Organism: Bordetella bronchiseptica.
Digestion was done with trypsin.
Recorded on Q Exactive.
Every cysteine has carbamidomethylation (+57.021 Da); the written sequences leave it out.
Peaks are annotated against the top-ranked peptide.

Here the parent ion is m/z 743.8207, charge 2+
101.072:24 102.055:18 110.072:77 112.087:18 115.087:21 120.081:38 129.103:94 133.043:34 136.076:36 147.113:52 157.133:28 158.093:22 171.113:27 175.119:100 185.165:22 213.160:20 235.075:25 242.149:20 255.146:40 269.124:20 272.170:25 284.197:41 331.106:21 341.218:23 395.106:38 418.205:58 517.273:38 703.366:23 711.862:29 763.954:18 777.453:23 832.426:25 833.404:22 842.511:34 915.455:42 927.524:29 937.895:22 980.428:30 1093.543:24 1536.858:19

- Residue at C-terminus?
  Arginine, written R.

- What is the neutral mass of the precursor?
  The m/z less the proton mass (1.00728), all multiplied by 2, is 1485.627 Da.

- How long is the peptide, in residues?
  The peptide has 13 residues.

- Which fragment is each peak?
  175.12 y1, 418.21 y4, 915.46 y9-CH4SO, 517.27 y5, 395.11 b3, 133.04 immonium C(cam), 832.43 y8, 235.08 b2, 703.37 y7, 158.09 y1-NH3, 331.11 b3-CH4SO, 102.06 immonium E, 112.09 immonium R-NH3

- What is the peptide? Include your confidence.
  1. M[Oxidation]SCLM[Oxidation]ESVVGGER (near certain, 99%)